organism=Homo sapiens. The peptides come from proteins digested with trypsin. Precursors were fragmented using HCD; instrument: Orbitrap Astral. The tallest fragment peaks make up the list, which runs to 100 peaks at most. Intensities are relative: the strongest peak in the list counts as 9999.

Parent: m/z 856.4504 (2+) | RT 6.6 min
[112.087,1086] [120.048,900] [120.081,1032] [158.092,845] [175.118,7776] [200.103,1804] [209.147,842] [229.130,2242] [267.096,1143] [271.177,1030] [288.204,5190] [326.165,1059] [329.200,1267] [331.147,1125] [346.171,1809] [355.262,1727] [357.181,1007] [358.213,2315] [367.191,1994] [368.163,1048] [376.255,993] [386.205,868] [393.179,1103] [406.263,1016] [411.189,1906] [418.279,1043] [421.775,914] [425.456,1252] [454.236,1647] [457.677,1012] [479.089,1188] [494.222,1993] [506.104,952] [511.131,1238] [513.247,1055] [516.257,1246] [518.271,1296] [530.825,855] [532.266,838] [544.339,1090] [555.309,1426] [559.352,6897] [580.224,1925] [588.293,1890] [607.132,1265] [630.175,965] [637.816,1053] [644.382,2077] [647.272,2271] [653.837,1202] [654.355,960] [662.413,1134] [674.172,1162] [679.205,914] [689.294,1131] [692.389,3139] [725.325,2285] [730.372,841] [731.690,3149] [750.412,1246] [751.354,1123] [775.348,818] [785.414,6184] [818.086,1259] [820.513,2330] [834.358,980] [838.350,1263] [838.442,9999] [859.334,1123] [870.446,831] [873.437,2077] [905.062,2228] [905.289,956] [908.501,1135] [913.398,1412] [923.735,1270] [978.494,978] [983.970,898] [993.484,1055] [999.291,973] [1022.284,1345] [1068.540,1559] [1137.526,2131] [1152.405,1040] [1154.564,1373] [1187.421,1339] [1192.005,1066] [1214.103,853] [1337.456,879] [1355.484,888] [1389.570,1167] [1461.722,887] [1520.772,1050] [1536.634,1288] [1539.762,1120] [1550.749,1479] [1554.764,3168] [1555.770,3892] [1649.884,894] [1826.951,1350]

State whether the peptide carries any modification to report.
Yes, the following: a TMTpro tag on the N-terminus.

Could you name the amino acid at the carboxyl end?
Arginine [R].

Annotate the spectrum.
112.087 [imm R-NH3], 120.081 [imm F], 158.092 [y1-NH3], 175.118 [y1], 271.177 [y2-NH3], 288.204 [y2], 376.255 [b1], 386.205 [y3-NH3], 644.382 [y5], 692.389 [b4], 873.437 [y7], 1068.540 [b7], 1520.772 [b11-NH3]

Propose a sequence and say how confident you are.
[TMTpro]-AQSTFNDLQDLR, 99%

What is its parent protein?
Ras-related protein Rap-1A (RAP1A, P62834), residues 86 to 97; the same sequence is also encoded elsewhere (other genes: 2).